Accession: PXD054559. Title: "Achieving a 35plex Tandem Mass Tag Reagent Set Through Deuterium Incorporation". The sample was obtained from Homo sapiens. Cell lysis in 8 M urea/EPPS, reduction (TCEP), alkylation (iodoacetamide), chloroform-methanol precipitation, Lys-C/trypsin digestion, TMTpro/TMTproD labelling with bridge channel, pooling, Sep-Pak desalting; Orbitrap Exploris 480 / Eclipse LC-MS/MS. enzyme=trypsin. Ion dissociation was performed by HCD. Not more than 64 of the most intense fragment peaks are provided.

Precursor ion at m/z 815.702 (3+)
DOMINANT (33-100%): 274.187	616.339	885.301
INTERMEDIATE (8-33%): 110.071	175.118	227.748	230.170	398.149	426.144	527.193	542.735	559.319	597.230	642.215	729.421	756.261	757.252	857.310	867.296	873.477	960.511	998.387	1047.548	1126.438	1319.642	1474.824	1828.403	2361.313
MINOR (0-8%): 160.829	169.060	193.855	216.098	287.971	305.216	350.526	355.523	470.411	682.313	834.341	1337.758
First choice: (ac)-MDHTDNELQGTNSSGSLGGLDVR (confidence 0.99)
PTMs: acetylation on the N-terminus; Chemical formula: C97H157N31O41S; Monoisotopic mass: 2444.0874 Da; From protein: E3 ubiquitin-protein ligase Hakai (CBLL1, Q75N03); Protein's organism: Homo sapiens; Precursor neutral mass: 2444.084 Da; Stretches of unproven order: M1-H3, G10-N12, G15-S16, G19-D21
Matched peaks:
110.071 imm H
175.118 y1
216.098 TN internal
274.187 y2
398.149 a3
426.144 b3
527.193 b4
559.319 y5
616.339 y6
642.215 b5
729.421 y7
756.261 b6
857.310 a7
867.296 b7-18
873.477 y9
885.301 b7
960.511 y10
998.387 b8
1047.548 y11
1126.438 b9
1319.642 y14